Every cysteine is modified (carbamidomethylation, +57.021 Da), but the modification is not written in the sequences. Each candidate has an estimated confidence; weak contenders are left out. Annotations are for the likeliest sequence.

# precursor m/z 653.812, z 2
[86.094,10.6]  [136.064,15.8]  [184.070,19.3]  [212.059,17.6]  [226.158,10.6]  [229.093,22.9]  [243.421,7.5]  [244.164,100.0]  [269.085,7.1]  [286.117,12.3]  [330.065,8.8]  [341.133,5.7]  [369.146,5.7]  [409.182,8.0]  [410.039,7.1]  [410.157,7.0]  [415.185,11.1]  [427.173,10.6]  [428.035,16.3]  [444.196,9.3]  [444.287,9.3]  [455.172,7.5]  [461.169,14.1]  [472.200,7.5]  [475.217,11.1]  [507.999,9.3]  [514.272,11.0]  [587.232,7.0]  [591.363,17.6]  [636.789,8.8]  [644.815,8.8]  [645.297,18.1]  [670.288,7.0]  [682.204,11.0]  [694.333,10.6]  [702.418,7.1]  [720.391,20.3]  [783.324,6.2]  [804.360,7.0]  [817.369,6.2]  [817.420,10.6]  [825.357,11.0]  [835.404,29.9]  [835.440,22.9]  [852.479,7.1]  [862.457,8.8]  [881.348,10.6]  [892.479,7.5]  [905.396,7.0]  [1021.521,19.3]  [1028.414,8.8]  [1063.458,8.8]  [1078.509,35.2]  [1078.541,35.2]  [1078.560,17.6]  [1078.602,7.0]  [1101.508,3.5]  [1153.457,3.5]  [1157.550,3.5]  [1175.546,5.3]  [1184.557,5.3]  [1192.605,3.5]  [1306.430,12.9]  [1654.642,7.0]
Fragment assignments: y2+ +PK at 244.164, y4+ +SI at 444.287, y6+ +EF at 720.391, y7+ +D at 835.404, y9+ +GW at 1078.509, b2+ +NN at 229.093, b3+ +G at 286.117, b4+ +W at 472.200, b5+ +D at 587.232, b9+ at 1063.458, y2-H2O+ at 226.158, y7-H2O+ at 817.420, y10-NH3+ at 1175.546, b3-NH3+ at 269.085, b4-NH3+ at 455.172, parent-NH3++ at 645.297, imm. L/I at 86.094
Ranking:
* NNGWDEFSIPK	almost certain
PTMs: none | Molecular formula: C59H83N15O19 | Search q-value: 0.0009 | Source protein: Class B acid phosphatase (aphA, P0AE22) | Observed mass: 1305.609 Da | Order taken from the database: E6-F7, S8-I9, P10-K11

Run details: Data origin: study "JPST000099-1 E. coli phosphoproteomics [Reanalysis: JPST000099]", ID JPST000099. The sample comes from Escherichia coli. Conditions of this sample: extract: phosphopeptide enrichment. The digesting enzyme was trypsin. MS instrument: TripleTOF 5600.